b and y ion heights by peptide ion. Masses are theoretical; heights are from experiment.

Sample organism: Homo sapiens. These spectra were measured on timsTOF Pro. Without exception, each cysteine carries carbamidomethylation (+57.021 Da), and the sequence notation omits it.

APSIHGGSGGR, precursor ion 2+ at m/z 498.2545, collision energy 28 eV
(232.140 14) "y2";
(256.129 125) "b3";
(289.162 14) "y3";
(369.213 36) "b4";
(376.194 65) "y4";
(433.215 56) "y5";
(490.237 283) "y6";
(506.272 125) "b5";
(563.294 47) "b6";
(620.315 24) "b7";
(627.296 1000) "y7";
(707.347 20) "b8";
(740.380 106) "y8";
(764.369 13) "b9";
(821.390 26) "b10";
(827.412 503) "y9";
(924.465 70) "y10"

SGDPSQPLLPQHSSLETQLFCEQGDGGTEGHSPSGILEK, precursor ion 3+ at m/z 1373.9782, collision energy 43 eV
(572.231 417) "b6";
(684.841 1000) "y14 2+";
(830.462 375) "y8";
(834.895 850) "y17 2+";
(895.452 983) "b9";
(979.431 533) "y19 2+";
(1008.505 75) "b19 2+";
(1376.630 158) "b25 2+";
(1388.640 867) "y26 2+"

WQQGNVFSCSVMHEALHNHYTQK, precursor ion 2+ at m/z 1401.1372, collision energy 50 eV
(539.282 1000) "y4";
(676.341 196) "y5";
(790.384 393) "y6";
(860.405 673) "b7";
(927.443 514) "y7";
(1040.527 691) "y8";
(1107.468 720) "b9";
(1111.564 533) "y9";
(1240.607 551) "y10"

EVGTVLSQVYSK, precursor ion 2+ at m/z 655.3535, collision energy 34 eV
(286.140 378) "b3";
(387.187 416) "b4";
(397.208 355) "y3";
(486.256 248) "b5";
(496.277 458) "y4";
(624.335 640) "y5";
(711.367 1000) "y6";
(824.451 720) "y7";
(923.520 411) "y8";
(1024.567 393) "y9";
(1081.589 252) "y10"

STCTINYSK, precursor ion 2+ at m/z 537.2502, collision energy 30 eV
(234.145 353) "y2";
(397.208 336) "y3";
(511.251 1000) "y4";
(624.335 813) "y5";
(725.383 568) "y6";
(840.356 232) "b7";
(885.413 950) "y7"

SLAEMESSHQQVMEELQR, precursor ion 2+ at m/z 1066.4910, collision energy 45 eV
(532.244 248) "b5";
(545.304 1000) "y4";
(674.347 350) "y5";
(805.387 598) "y6";
(1600.738 778) "y13"

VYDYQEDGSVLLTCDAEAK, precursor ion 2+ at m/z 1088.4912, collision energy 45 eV
(218.150 442) "y2";
(378.166 437) "b3";
(533.257 398) "y5";
(541.229 262) "b4";
(669.288 223) "b5";
(693.287 286) "y6";
(794.335 364) "y7";
(798.330 427) "b6";
(907.419 903) "y8";
(913.357 417) "b7";
(970.379 223) "b8";
(1020.503 398) "y9";
(1057.411 1000) "b9";
(1119.571 757) "y10";
(1156.479 456) "b10";
(1206.604 650) "y11";
(1269.563 442) "b11";
(1507.694 146) "y14"

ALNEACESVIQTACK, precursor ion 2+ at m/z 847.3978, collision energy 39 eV
(299.171 435) "b3";
(307.143 506) "y2";
(378.181 399) "y3";
(428.214 497) "b4";
(479.228 530) "y4";
(499.251 732) "b5";
(607.287 298) "y5";
(659.282 315) "b6";
(720.371 449) "y6";
(788.324 185) "b7";
(819.439 342) "y7";
(875.356 268) "b8";
(906.471 1000) "y8";
(974.425 89) "b9";
(1035.514 589) "y9";
(1087.509 149) "b10";
(1195.545 280) "y10";
(1215.567 137) "b11";
(1266.582 369) "y11";
(1395.624 176) "y12";
(1509.667 77) "y13"

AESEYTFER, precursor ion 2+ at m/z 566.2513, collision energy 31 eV
(201.087 1000) "b2";
(304.162 279) "y2";
(451.230 607) "y3";
(552.278 886) "y4";
(715.341 506) "y5";
(828.341 525) "b7";
(844.384 342) "y6";
(931.416 766) "y7"

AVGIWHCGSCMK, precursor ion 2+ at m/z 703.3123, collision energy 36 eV
(228.134 215) "b3";
(278.153 173) "y2";
(341.218 108) "b4";
(438.184 107) "y3";
(525.216 70) "y4";
(527.298 207) "b5";
(582.237 184) "y5";
(664.357 207) "b6";
(742.268 1000) "y6";
(824.387 60) "b7";
(879.327 801) "y7";
(881.409 71) "b8";
(968.441 79) "b9";
(1065.406 288) "y8";
(1128.471 92) "b10";
(1178.490 26) "y9";
(1235.512 173) "y10";
(1259.512 75) "b11"

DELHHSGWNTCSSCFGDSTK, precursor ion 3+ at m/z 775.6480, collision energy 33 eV
(335.193 299) "y3";
(450.219 322) "y4";
(451.190 201) "y8 2+";
(507.241 159) "y5";
(538.731 1000) "b9 2+";
(589.255 223) "b10 2+";
(625.245 315) "y11 2+";
(632.279 182) "b5";
(654.309 194) "y6";
(669.270 172) "b11 2+";
(682.266 236) "y12 2+";
(712.786 417) "b12 2+";
(719.311 146) "b6";
(775.306 236) "y13 2+";
(776.332 255) "b7";
(814.340 350) "y7";
(836.317 408) "b14 2+";
(901.372 417) "y8";
(909.852 388) "b15 2+";
(962.411 35) "b8";
(984.392 373) "y17 2+";
(988.404 182) "y9";
(1040.934 242) "y18 2+";
(1076.454 290) "b9";
(1089.916 182) "b19 2+";
(1148.435 363) "y10";
(1177.502 318) "b10";
(1249.482 185) "y11";
(1363.525 146) "y12"